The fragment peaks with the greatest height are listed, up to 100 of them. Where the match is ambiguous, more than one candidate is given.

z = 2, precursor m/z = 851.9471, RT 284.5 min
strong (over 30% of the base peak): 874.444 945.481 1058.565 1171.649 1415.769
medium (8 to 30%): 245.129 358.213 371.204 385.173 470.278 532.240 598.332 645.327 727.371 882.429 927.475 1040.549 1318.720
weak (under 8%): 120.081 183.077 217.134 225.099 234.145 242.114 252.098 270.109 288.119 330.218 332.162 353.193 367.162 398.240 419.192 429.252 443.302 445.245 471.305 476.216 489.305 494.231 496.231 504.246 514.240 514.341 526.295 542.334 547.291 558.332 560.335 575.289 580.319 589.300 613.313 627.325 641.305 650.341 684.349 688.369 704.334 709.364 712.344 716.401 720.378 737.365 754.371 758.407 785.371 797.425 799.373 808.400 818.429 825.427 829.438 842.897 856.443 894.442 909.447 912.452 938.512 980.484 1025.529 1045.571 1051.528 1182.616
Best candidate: [+42.0106]-ASSPFLLAFEGAVHSK
Confidence: 0.99
Matched intensity: 79%
Fragment ions: [(234.15, "y(2)"), (371.20, "y(3)"), (470.28, "y(4)"), (598.33, "y(6)"), (727.37, "y(7)"), (874.44, "y(8)"), (945.48, "y(9)"), (1058.57, "y(10)"), (1171.65, "y(11)"), (1318.72, "y(12)"), (1415.77, "y(13)"), (288.12, "b(3)"), (385.17, "b(4)"), (532.24, "b(5)"), (645.33, "b(6)"), (758.41, "b(7)"), (353.19, "y(3)-H2O"), (580.32, "y(6)-H2O"), (709.36, "y(7)-H2O"), (927.48, "y(9)-H2O"), (1040.55, "y(10)-H2O"), (183.08, "b(2)-H2O"), (270.11, "b(3)-H2O"), (367.16, "b(4)-H2O"), (504.25, "a(5)"), (217.13, "internal-PF-CO"), (225.10, "internal-HS"), (245.13, "internal-PF"), (332.16, "internal-SPF"), (358.21, "internal-PFL"), (419.19, "internal-SSPF"), (445.25, "internal-SPFL"), (542.33, "internal-PFLLA"), (120.08, "immonium F")]
Looks chimeric with: LC[+57.0215]YVALDFEQEMATAASSSSLEK (3+), giving y(6) 650.34, b(6) 720.38, y(7) 737.37, y(11) 1051.53

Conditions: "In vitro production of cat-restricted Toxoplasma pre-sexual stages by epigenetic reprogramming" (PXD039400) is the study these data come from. Species in the dataset: Homo sapiens and Toxoplasma gondii RH. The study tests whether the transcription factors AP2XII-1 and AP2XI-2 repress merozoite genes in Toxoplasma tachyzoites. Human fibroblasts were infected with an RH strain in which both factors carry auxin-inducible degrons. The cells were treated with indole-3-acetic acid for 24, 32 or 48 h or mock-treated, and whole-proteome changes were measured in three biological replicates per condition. Recorded for this sample: strain: RH AP2XII-1 mAID / AP2XI-2 mAID; material: infected human foreskin fibroblast cells; genotype: AP2XII-1 and AP2XI-2 conditional double knockdown (auxin-inducible degron); treatment: indole-3-acetic acid (AP2 depletion); time: 48 h; medium: DMEM with 10% fetal bovine serum. The digesting enzyme was trypsin. Data acquired on Q Exactive HF.